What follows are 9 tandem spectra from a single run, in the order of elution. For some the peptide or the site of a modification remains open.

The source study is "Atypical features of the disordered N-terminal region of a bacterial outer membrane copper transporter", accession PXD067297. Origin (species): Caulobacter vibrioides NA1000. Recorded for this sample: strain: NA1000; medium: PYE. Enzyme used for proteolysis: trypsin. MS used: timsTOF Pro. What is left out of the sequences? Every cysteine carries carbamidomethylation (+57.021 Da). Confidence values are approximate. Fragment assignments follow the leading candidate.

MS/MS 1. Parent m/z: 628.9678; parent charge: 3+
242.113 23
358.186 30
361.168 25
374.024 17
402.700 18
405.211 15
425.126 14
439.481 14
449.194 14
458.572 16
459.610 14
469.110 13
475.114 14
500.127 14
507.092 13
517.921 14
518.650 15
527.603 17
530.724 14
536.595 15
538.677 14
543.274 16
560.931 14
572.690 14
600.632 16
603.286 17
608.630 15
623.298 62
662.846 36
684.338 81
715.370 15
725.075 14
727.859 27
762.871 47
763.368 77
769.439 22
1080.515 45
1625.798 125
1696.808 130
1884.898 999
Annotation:
242.113  b_3-H2O
361.168  b_4
402.700  b_8 2+
623.298  precursor-NH3 3+
684.338  y_6
762.871  y_13 2+
763.368  y_13 2+ isotope
1625.798  y_14
1696.808  y_15
1884.898  precursor
Matches:
1. STATAESRPYHHGDLSR (prob. 90%)
From protein: TetR-family transcriptional regulator (CCNA_02287, A0A0H3CA16)

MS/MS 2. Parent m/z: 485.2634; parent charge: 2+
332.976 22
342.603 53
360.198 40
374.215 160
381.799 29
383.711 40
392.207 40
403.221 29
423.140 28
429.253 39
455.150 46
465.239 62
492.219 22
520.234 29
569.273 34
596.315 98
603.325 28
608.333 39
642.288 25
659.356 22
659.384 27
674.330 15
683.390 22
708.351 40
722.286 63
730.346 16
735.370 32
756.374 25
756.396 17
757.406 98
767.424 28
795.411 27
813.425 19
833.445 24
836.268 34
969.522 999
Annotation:
374.215  y_3
596.315  b_6
756.396  y_7
795.411  b_8
969.522  precursor
Matches:
1. GRPGLDAQR (prob. 90%)
From protein: TetR-family transcriptional regulator (CCNA_03072, A0A0H3CDV3)

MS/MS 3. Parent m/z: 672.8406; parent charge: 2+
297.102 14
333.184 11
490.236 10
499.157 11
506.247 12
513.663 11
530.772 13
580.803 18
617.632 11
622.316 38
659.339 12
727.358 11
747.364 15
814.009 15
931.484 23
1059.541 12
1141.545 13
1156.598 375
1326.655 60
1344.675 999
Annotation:
622.316  y_11 2+
727.358  b_7
747.364  y_6
931.484  y_8
1059.541  y_9
1141.545  b_10
1156.598  y_10
1344.675  precursor
Matches:
1. TSPQALEREEGK (prob. 99%)
From protein: Enoyl-CoA hydratase (CCNA_00996, A0A0H3C8D1)

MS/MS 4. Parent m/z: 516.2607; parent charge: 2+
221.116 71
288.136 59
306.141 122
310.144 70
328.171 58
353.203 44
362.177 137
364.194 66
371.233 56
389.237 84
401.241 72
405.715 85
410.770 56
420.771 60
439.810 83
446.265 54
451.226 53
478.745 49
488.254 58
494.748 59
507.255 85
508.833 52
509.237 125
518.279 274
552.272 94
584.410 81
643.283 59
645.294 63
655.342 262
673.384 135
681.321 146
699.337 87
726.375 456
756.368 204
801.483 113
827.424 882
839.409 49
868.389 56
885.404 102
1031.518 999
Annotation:
288.136  b_3-H2O
306.141  b_3
328.171  y_5 2+
371.233  y_3-H2O
389.237  y_3
451.226  internal AHEI
478.745  y_8-H2O 2+
507.255  precursor-H2O 2+
518.279  y_4
643.283  b_6
655.342  y_5
726.375  y_6
756.368  b_7
827.424  y_7
885.404  b_8
Matches:
1. GFTAHEIEK (prob. 99%)
From protein: Vitamin B12-dependent ribonucleotide reductase (CCNA_01966, A0A0H3C970)

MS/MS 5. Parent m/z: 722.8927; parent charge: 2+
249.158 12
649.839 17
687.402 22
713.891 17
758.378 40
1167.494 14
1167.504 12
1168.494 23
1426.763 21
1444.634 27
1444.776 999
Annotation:
649.839  b_12 2+
687.402  y_6
713.891  precursor-H2O 2+
758.378  b_7
1444.776  precursor
Matches:
1. SRGNTIEPQTITK (prob. 60%)
2. another sequence or form (prob. 40%)

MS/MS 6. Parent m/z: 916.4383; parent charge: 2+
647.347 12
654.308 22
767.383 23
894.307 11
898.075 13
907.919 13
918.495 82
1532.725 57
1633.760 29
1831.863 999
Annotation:
647.347  y_5
654.308  b_6
907.919  precursor-NH3 2+
1532.725  y_13
1633.760  y_14
1831.863  precursor
Matches:
1. TPTPQEQATCAPFVER (prob. 90%)
From protein: Type-4 uracil-DNA glycosylase (CCNA_01394, A0A0H3C7U1)

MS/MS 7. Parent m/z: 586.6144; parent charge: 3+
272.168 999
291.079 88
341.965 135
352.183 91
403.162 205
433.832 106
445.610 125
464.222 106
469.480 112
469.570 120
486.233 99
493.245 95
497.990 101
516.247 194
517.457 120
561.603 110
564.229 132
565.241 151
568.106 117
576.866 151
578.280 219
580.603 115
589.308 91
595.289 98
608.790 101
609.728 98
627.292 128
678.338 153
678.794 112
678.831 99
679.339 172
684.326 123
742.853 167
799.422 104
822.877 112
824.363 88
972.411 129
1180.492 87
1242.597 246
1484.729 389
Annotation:
272.168  y_2
403.162  b_3
516.247  b_4
580.603  precursor-H2O 3+
678.338  y_12 2+
742.853  y_13 2+
822.877  y_14 2+
1242.597  y_11
1484.729  y_13
Matches:
1. LCELMGRPDLADDPR (prob. 90%)
From protein: CoA-transferase family III protein (CCNA_03677, A0A0H3CE04)

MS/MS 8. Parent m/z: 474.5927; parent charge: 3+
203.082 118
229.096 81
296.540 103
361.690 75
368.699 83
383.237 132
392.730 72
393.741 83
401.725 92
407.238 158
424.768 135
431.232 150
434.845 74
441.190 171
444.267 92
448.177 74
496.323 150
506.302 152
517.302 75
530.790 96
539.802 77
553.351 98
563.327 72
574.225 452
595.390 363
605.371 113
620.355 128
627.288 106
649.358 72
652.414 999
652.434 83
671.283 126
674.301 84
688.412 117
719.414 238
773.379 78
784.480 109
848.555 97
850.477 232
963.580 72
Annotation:
383.237  y_3
407.238  internal GVIH
424.768  y_8 2+
441.190  b_4-H2O
496.323  y_4
530.790  y_10-H2O 2+
539.802  y_10 2+
574.225  b_5
595.390  y_5
652.414  y_6
671.283  b_6
Matches:
1. ETLDDPVGVIHVK (prob. 99%)
From protein: Magnesium and cobalt efflux protein CorC (corC, A0A0H3C4D4)

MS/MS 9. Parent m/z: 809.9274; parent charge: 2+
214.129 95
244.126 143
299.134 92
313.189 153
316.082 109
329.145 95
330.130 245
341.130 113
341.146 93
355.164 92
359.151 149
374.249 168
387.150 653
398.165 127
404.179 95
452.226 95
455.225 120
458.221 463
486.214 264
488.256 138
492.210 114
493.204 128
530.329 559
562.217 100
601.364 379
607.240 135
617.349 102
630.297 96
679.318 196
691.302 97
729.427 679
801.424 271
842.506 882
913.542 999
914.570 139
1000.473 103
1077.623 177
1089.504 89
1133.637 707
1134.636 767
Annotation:
329.145  internal DGVG
330.130  b_3
387.150  b_4
458.221  a_5
486.214  b_5
530.329  y_5
601.364  y_6
729.427  y_7
801.424  precursor-NH3 2+
842.506  y_8
913.542  y_9
1000.473  b_10-H2O
1089.504  b_11
1133.637  y_11
1134.636  y_11 isotope
Matches:
1. VDDGVGYALQAGVNIK (prob. 99%)
From protein: OmpW family outer membrane cation channel (ompW, A0A0H3C811)